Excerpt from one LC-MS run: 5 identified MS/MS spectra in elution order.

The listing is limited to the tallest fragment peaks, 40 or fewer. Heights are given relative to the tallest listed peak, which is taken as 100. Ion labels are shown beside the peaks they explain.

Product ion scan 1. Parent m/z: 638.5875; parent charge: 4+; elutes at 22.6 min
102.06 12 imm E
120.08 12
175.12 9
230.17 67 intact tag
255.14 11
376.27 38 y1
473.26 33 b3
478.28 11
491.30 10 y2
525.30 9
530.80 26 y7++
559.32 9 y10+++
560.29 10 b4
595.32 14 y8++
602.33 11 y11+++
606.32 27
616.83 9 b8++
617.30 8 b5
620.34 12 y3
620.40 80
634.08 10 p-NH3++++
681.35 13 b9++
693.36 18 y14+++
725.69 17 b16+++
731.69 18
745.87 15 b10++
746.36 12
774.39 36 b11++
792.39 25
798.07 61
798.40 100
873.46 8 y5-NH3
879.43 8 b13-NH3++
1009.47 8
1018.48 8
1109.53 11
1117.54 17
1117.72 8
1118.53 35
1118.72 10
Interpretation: [+229.1629]-GADSGEEK[+229.1629]EEGINREDK[+229.1629] with an M+1 precursor (very high)

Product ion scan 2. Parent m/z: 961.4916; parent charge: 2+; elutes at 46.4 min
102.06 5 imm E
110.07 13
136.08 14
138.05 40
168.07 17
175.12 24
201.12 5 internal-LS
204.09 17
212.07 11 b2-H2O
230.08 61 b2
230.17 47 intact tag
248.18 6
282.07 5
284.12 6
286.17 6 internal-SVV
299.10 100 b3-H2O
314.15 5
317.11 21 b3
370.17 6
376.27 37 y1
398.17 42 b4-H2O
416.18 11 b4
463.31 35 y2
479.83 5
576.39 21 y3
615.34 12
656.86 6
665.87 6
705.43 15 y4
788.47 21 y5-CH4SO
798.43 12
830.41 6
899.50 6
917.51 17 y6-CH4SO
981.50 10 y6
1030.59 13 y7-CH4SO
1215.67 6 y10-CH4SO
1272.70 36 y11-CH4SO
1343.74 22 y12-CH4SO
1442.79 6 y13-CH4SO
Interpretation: NDSVVAGGGAIEM[+15.9949]ELSK[+229.1629] (very high)

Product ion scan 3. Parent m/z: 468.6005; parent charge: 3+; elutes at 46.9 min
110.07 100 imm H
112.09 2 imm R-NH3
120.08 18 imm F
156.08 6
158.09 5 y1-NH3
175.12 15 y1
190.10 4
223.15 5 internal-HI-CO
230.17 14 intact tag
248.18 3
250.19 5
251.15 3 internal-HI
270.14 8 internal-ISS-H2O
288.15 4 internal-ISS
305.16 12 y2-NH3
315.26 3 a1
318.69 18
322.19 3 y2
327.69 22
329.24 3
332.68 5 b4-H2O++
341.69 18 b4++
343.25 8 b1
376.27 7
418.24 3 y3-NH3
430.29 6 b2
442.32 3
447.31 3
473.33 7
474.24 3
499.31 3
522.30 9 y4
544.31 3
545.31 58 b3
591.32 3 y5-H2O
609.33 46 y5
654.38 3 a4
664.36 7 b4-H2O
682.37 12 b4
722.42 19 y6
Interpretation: [+229.1629]-LSN[+0.9840]HISSLFR (very high)

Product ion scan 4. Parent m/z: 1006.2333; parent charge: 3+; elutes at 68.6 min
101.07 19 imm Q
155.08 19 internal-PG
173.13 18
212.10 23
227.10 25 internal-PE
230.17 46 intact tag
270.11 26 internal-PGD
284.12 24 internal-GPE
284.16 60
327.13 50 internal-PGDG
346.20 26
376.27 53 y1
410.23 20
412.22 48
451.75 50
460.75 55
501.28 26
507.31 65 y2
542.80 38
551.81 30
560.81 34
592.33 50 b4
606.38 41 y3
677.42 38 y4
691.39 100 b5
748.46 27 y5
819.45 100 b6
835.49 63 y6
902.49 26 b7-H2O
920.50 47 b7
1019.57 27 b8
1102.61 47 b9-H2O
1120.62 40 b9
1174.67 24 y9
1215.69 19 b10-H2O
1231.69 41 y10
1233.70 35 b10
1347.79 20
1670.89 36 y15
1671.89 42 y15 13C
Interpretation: [+229.1629]-FTGGVQTVTLIPGDGIGPEISAAVMK[+229.1629] (very high)

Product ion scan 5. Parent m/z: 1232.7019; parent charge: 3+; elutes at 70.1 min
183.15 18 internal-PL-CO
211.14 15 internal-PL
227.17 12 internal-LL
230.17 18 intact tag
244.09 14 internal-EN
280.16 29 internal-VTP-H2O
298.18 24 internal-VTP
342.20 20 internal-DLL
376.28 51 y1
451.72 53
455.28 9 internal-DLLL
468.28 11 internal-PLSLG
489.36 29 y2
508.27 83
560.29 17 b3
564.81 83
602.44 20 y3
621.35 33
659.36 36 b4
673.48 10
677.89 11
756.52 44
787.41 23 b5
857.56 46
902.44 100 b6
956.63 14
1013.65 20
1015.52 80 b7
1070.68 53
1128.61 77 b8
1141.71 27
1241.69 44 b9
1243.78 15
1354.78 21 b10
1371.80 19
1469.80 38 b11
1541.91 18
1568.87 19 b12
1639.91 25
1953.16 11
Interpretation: [+229.1629]-SENVQDLLLLDVTPLSLGIETAGGVMTPLIK[+229.1629] with an M+1 precursor (high)

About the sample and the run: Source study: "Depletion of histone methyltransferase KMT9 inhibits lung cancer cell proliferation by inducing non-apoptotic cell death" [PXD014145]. The sample was obtained from Homo sapiens. Conditions of this sample: strain: A549; material: cells; time: 3 days after transfection; medium: DMEM with 10% fetal calf serum; mixed conditions: siControl and siKMT9alpha knock-down, 4 replicates each. Protease: trypsin. Run on Q Exactive, fragmented with HCD.